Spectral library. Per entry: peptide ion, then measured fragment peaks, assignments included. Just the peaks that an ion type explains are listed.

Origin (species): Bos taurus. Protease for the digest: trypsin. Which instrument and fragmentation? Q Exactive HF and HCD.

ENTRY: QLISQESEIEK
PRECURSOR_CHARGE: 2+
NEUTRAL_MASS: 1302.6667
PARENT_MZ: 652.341
# mass/charge  Abund  Annotation
147.113  0.403  y1
173.128  0.180  int IS-CO
201.123  0.112  int IS
214.155  0.438  a2
216.097  0.101  int SQ
224.139  0.271  b2-H2O
242.151  0.298  b2
258.145  0.219  y2-H2O
276.155  0.275  y2
338.207  0.156  b3-NH3
355.233  0.142  b3
389.239  0.219  y3
424.254  0.159  b4-H2O
442.267  0.148  b4
466.718  0.099  y8-NH3^2+
475.226  0.098  y8^2+
522.759  0.474  y9-H2O^2+
588.317  0.158  y10^2+
605.314  0.222  y5
643.336  0.999  precursor-H2O^2+
734.357  0.242  y6
845.394  0.138  y7-NH3
862.416  0.139  y7
897.423  0.148  b8-H2O
949.447  1.000  y8
1044.512  0.215  y9-H2O
1062.528  0.436  y9
Assignment confidence: confident

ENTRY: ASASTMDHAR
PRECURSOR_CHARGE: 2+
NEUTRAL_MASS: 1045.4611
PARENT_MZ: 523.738
# mass/charge  Abund  Annotation
141.066  0.185  b2-H2O
159.077  0.508  b2
175.119  0.309  y1
189.087  0.114  int ST
212.103  0.486  b3-H2O
246.156  0.160  y2
299.135  0.066  b4-H2O
315.143  0.071  y5^2+
356.664  0.113  y6-H2O^2+
365.667  0.229  y6^2+
383.215  0.622  y3
400.179  0.148  b5-H2O
409.185  0.382  y7^2+
435.699  0.109  y8-H2O^2+
444.704  0.397  y8^2+
479.215  0.102  y9-H2O^2+
488.218  0.275  y9^2+
498.243  0.460  y4
629.281  0.611  y5
730.330  0.684  y6
799.349  0.079  y7-H2O
800.340  0.070  y7-NH3
817.363  1.000  y7
888.400  0.598  y8
975.433  0.120  y9
Assignment confidence: confident

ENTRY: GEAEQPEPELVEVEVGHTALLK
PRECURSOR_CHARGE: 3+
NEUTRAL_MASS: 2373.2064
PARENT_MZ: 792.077
# mass/charge  Abund  Annotation
147.113  0.204  y1
187.071  0.302  b2
240.097  0.129  b3-H2O
258.109  0.341  b3
387.151  0.214  b4
515.208  0.178  b5
739.450  0.156  y7
817.461  0.688  y15^2+
930.500  1.000  y17^2+
967.548  0.223  y9
986.022  0.161  y18-NH3^2+
1195.669  0.331  y11
1294.736  0.141  y12
Assignment confidence: confident